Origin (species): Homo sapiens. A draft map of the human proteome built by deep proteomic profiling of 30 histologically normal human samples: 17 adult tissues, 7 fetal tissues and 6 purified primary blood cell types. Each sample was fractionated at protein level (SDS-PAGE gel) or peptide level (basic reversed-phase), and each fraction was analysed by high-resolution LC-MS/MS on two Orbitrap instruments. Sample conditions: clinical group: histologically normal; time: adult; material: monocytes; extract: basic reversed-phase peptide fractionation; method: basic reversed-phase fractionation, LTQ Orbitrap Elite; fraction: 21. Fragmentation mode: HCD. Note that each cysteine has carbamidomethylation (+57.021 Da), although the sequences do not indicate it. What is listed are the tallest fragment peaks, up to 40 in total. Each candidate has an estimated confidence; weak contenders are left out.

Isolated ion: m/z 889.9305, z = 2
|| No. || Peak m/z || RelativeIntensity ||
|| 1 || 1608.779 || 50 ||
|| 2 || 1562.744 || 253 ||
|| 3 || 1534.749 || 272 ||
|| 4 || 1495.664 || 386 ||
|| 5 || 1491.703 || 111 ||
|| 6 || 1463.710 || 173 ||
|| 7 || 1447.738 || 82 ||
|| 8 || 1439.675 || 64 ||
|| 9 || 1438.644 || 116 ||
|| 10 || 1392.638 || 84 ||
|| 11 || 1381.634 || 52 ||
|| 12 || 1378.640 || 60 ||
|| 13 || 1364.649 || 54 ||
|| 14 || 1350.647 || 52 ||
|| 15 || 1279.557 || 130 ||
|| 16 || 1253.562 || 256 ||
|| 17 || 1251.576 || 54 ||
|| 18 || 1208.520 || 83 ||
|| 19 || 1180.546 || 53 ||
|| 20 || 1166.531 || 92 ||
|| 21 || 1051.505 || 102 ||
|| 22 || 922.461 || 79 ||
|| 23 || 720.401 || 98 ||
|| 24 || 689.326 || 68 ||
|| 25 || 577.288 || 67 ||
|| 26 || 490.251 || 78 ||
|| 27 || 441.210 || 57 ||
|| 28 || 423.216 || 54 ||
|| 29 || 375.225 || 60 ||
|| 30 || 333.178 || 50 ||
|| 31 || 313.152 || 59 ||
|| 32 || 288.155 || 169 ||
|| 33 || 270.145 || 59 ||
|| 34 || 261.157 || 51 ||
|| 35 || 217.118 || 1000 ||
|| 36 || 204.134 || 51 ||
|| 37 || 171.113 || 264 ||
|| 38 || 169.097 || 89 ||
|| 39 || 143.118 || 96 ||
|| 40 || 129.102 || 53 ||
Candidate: VAIGGQSDESDRYIAPT
Match probability: 99%
Runners-up: none
Monoisotopic mass: 1777.8483 Da | Matched intensity: 72% | Bonds covered: 11 of 16 | Protein: Aldehyde dehydrogenase family 3 member B1 (ALDH3B1, P43353) | Protein positions: 303-319 | Protein's organism: Homo sapiens | Neutral mass: 1777.846 Da | Order not shown by the fragments: V1-A2, S10-D11, R12-I14, P16-T17
Interpreted peaks: a2 at 143.12, int AP at 169.10, b2 at 171.11, y2 at 217.12, y3-H2O at 270.15, y3 at 288.16, y6 at 720.40, y8 at 922.46, y9 at 1051.51, y10 at 1166.53, y11 at 1253.56, y12 at 1381.63, y13 at 1438.64, a14 at 1463.71, b14 at 1491.70, y14 at 1495.66, a15 at 1534.75, b15 at 1562.74